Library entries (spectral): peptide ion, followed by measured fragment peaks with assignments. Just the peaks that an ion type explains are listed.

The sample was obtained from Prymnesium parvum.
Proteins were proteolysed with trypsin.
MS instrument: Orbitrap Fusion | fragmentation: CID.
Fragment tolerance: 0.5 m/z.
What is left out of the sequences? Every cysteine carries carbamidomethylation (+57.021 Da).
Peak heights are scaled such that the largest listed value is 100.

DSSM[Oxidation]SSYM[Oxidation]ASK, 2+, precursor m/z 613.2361
234.29 15 y2
272.08 10 b3-H2O
305.21 19 y3
419.17 14 b4-H2O
437.09 16 b4
452.27 11 y4
503.25 13 y9-H2O++
506.14 9 b5-H2O
512.20 60 y9++
524.14 10 b5
555.72 5 y10++
604.16 100 parent-H2O++
702.28 35 y6
756.21 4 b7-H2O
789.42 50 y7
921.23 12 b8
936.42 17 y8
974.39 4 b9-H2O
992.34 7 b9
1023.34 7 y9
1061.47 5 b10-H2O
1079.33 16 b10
Posterior probability: 0.99